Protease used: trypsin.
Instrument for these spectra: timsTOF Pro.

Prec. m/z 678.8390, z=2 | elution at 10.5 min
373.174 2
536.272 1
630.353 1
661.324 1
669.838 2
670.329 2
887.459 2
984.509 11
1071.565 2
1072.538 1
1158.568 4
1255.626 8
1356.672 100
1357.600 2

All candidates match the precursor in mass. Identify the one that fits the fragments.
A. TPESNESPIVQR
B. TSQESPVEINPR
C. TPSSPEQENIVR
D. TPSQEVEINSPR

Choice C (TPSSPEQENIVR). How many b and y ions does each candidate match? 2 for A, 1 for B, 7 for C and 3 for D.

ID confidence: almost certain
Ions assigned:
373.174,b4
536.272,y9²⁺
630.353,y5
669.838,precursor-H2O²⁺
670.329,precursor-NH3²⁺
887.459,y7
984.509,y8
1158.568,y10
1255.626,y11
1356.672,precursor